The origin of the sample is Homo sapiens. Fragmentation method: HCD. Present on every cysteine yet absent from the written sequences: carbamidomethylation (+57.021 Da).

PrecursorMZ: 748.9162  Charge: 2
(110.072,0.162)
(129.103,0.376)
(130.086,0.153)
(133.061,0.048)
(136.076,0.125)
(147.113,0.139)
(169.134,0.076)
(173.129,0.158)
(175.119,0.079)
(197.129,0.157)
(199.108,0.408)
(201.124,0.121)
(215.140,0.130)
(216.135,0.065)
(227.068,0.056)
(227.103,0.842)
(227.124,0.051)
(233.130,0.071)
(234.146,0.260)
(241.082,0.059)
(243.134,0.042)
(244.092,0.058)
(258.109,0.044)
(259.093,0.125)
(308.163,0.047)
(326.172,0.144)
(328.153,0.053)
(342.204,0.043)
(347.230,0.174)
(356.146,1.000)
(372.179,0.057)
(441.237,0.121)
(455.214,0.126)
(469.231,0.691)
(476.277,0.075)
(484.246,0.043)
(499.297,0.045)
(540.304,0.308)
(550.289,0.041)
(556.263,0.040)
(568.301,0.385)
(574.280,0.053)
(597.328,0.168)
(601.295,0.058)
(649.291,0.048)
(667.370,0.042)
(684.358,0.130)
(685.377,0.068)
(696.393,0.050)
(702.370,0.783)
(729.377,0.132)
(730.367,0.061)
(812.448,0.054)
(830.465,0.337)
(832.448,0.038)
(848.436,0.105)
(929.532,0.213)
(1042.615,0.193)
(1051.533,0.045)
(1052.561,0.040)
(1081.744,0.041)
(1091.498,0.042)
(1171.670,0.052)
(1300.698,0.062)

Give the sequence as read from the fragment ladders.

Taking the precursor at m/z 748.9162 with its charge of 2+, we get a neutral mass of 1495.818 Da.

y series read C-terminus first; origin at water plus a proton (19.018):
y1 147.113: +128.095 = K
y2 234.146: +87.033 = S
y3 347.230: +113.084 = L/I
y4 476.277: +129.047 = E
y6 702.370: +226.093 = perhaps E + P (order unknown)
y7 830.465: +128.095 = K
y8 929.532: +99.067 = V
y9 1042.615: +113.083 = L/I
y10 1171.670: +129.055 = E
y11 1300.698: +129.028 = E
The gap from the last y ion to the whole peptide (MH+) is 196.13, which corresponds to perhaps P + V (order unknown)

b series (read from the N-terminus; start 1.007, a proton):
b2 197.129: +196.122 = perhaps P + V (order unknown)
b3 326.172: +129.043 = E
b4 455.214: +129.042 = E
b5 568.301: +113.087 = L/I
b6 667.370: +99.069 = V

Reading, N- to C-terminus: <gap 196.122>EELVK<gap 226.093>ELSK (unresolved stretches are given as masses). Any L could be I.

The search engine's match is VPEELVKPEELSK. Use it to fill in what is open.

VP weighs 196.121, for the gap of 196.122.
PE weighs 226.095, for the gap of 226.093.
Total: 1495.813 Da calculated, 1495.818 Da from the precursor.

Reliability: confident, 99%
Matched peaks:
- y1-H2O, 129.103
- y1-NH3, 130.086
- y1, 147.113
- a2, 169.134
- b2, 197.129
- y2-H2O, 216.135
- y2, 234.146
- b3-H2O, 308.163
- b3, 326.172
- ELV internal, 342.204
- y3, 347.230
- PEE internal, 356.146
- EEL internal, 372.179
- b4, 455.214
- PEEL internal, 469.231
- y4, 476.277
- KPEE internal, 484.246
- a5, 540.304
- b5-H2O, 550.289
- PEELS internal, 556.263
- b5, 568.301
- b6, 667.370
- y6-H2O, 684.358
- PEELVK internal, 696.393
- y6, 702.370
- y7-H2O, 812.448
- y7, 830.465
- y8, 929.532
- y9, 1042.615
- y10, 1171.670
- y11, 1300.698